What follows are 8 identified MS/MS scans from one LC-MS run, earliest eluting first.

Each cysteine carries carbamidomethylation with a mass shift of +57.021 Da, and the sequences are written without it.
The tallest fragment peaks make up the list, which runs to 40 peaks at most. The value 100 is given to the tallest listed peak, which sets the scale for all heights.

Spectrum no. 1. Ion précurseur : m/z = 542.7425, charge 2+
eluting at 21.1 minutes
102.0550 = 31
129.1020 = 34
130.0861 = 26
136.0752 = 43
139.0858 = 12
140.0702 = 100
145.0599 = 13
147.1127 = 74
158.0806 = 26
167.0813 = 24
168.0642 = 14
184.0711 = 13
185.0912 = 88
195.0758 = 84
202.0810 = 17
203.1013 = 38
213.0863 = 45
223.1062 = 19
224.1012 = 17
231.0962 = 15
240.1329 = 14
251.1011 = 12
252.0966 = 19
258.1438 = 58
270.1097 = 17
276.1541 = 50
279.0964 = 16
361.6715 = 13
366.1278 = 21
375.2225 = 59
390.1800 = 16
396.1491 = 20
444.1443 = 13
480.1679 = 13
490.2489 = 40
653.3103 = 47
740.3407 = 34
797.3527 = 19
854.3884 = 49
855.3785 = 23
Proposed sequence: ETGGSYDVEK
Certainty: confident, 99%
Explained peaks: a(1) = 102.06; y(1)-H2O = 129.10; y(1)-NH3 = 130.09; immonium Y = 136.08; internal-GS = 145.06; y(1) = 147.11; internal-GGS-H2O = 184.07; internal-GGS = 202.08; a(2) = 203.10; b(2)-H2O = 213.09; internal-SY-CO = 223.11; b(2) = 231.10; internal-SY = 251.10; y(2)-H2O = 258.14; b(3)-H2O = 270.11; y(2) = 276.15; internal-YD = 279.10; y(6)-H2O 2+ = 361.67; internal-SYD = 366.13; y(3) = 375.22; y(7)-H2O 2+ = 390.18; y(4) = 490.25; y(5) = 653.31; y(6) = 740.34; y(8) = 854.39

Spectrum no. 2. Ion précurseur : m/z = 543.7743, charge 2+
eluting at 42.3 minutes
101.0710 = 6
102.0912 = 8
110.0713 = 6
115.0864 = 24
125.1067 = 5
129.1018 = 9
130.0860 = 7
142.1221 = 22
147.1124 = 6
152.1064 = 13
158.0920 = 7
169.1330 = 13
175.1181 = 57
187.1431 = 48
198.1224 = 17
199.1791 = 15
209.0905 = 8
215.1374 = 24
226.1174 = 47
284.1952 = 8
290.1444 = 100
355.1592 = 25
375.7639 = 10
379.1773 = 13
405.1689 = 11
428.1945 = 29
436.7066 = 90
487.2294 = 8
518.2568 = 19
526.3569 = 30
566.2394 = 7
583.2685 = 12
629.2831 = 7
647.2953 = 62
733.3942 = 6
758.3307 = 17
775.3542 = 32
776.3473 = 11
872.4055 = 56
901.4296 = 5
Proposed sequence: LTPQEIDDR
Certainty: confident, 99%
Explained peaks: immonium Q = 101.07; y(1)-NH3 = 158.09; y(1) = 175.12; a(2) = 187.14; internal-PQ-CO = 198.12; b(2) = 215.14; internal-PQ = 226.12; a(3) = 284.20; y(2) = 290.14; internal-PQE = 355.16; y(6)-H2O 2+ = 379.18; y(3) = 405.17; y(7)-NH3 2+ = 428.19; y(7) 2+ = 436.71; y(8) 2+ = 487.23; y(4) = 518.26; internal-PQEID = 583.27; y(5)-H2O = 629.28; y(5) = 647.30; y(6)-NH3 = 758.33; y(6) = 775.35; y(7) = 872.41

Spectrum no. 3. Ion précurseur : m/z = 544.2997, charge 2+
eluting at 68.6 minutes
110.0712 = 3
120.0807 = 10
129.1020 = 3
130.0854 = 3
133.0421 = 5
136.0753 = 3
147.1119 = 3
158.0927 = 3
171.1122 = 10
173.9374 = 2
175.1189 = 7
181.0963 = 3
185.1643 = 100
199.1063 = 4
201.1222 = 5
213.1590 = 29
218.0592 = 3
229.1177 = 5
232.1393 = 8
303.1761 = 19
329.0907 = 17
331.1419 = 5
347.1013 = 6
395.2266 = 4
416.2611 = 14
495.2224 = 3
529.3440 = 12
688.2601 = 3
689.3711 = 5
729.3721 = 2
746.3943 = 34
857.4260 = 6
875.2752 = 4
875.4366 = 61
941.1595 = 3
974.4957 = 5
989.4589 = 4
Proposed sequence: LVEGCLLAGR
Certainty: confident, 99%
Explained peaks: immonium C(cam) = 133.04; y(1)-NH3 = 158.09; y(1) = 175.12; a(2) = 185.16; internal-VE-CO = 201.12; b(2) = 213.16; internal-GC = 218.06; internal-VE = 229.12; y(2) = 232.14; y(3) = 303.18; internal-EGC-H2O = 329.09; internal-GCL = 331.14; internal-EGC = 347.10; y(4) = 416.26; y(5) = 529.34; y(6) = 689.37; y(7)-NH3 = 729.37; y(7) = 746.39; y(8)-H2O = 857.43; y(8) = 875.44; y(9) = 974.50

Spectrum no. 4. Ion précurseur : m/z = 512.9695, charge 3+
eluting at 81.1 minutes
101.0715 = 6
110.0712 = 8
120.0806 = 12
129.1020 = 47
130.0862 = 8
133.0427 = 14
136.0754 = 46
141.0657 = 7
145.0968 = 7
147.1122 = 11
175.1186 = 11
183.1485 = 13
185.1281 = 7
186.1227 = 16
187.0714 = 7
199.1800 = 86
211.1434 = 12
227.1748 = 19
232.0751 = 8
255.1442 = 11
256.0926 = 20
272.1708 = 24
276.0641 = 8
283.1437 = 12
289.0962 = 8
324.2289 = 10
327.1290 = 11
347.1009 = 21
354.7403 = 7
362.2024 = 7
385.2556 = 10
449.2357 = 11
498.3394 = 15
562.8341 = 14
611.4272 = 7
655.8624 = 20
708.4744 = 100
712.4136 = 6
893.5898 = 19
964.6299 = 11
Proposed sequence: LLADCVGKPVVIPR
Certainty: confident, 99%
Explained peaks: immonium C(cam) = 133.04; y(1) = 175.12; a(2) = 199.18; b(2) = 227.17; y(2)-NH3 = 255.14; y(2) = 272.17; internal-ADC = 347.10; y(3) = 385.26; y(10) 2+ = 562.83; y(12) 2+ = 655.86; y(13) 2+ = 712.41; y(9) = 964.63

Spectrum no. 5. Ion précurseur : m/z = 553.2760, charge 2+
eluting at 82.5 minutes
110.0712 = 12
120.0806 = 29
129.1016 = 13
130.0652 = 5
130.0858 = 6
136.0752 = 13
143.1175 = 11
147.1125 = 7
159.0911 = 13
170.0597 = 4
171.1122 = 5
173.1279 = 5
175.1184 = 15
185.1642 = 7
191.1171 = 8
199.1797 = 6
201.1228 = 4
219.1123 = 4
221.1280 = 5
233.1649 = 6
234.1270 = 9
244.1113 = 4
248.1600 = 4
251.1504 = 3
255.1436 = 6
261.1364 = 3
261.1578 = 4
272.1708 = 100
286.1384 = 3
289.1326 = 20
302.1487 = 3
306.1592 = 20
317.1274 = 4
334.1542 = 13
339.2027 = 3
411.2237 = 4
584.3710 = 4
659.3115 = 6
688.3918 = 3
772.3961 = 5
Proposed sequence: WFISGAGDPR
Certainty: probable, 90%
Explained peaks: immonium F = 120.08; immonium W = 159.09; internal-IS-CO = 173.13; y(1) = 175.12; internal-IS = 201.12; internal-FI-CO = 233.16; y(2)-NH3 = 255.14; internal-FI = 261.16; y(2) = 272.17; a(2) = 306.16; b(2) = 334.15; y(7) = 659.31; y(8) = 772.40

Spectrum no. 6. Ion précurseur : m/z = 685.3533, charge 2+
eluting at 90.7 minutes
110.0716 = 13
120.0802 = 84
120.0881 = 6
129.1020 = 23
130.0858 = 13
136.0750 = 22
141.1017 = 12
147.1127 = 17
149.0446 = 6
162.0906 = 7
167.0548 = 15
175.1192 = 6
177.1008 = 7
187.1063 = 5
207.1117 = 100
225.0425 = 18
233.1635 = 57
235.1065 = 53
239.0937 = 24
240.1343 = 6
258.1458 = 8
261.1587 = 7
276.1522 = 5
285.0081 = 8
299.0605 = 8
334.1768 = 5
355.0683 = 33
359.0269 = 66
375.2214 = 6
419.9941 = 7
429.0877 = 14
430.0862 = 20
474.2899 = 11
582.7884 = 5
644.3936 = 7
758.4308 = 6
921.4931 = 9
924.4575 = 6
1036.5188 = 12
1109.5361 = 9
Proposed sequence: SFVDYNGIVVEK
Certainty: confident, 99%
Explained peaks: immonium F = 120.08; y(1)-H2O = 129.10; y(1)-NH3 = 130.09; immonium Y = 136.08; y(1) = 147.11; a(2) = 207.11; b(2) = 235.11; y(2)-H2O = 258.15; y(2) = 276.15; b(3) = 334.18; y(3) = 375.22; y(4) = 474.29; y(6) = 644.39; y(7) = 758.43; y(8) = 921.49; y(9) = 1036.52

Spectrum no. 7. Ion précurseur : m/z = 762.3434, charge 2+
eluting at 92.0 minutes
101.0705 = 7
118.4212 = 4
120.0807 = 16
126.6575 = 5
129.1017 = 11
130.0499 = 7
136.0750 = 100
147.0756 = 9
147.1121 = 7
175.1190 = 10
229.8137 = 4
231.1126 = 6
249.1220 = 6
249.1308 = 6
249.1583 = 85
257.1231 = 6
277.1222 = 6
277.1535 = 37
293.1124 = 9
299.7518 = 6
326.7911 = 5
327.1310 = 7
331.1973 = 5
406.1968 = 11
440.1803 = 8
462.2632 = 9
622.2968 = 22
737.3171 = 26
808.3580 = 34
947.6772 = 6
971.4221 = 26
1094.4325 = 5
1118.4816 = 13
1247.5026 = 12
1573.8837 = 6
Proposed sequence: LYEFYADCSSIR
Certainty: confident, 99%
Explained peaks: immonium F = 120.08; immonium Y = 136.08; y(1) = 175.12; a(2) = 249.16; b(2) = 277.15; internal-YE = 293.11; b(3) = 406.20; internal-YEF = 440.18; y(4) = 462.26; y(5) = 622.30; y(6) = 737.32; y(7) = 808.36; y(8) = 971.42; y(9) = 1118.48

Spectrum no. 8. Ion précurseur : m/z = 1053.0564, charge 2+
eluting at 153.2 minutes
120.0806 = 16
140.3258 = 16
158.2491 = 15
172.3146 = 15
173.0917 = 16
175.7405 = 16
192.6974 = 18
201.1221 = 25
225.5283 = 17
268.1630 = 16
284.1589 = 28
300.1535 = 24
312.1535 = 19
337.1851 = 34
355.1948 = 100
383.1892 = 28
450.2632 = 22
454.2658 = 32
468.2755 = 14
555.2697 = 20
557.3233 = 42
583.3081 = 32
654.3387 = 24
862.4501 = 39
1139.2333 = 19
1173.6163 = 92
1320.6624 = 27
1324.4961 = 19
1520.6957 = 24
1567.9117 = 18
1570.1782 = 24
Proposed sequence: LSITAVEAFPVDAFSPEAIK
Certainty: probable, 90%
Explained peaks: immonium F = 120.08; b(2) = 201.12; internal-AVE = 300.15; internal-PVD = 312.15; internal-PVDA = 383.19; b(5)-H2O = 468.28; y(5) = 557.32; y(8) = 862.45; y(11) = 1173.62; y(12) = 1320.66

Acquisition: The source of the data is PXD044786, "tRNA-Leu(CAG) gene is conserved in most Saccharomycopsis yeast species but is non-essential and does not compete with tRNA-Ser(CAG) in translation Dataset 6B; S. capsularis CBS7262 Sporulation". Sample organism: Saccharomycopsis capsularis. The study asks whether the tRNA-Leu(CAG) gene retained in Saccharomycopsis yeasts is used in translation, which would give Leu at CUG codons instead of the usual Ser. This dataset holds proteomes of sporulating Saccharomycopsis capsularis strain CBS7262 cells, analysed as fractionated peptides or whole cell lysate, to check the amino acid decoded at CUG sites. The sample was digested using trypsin. Acquired on Q Exactive with HCD.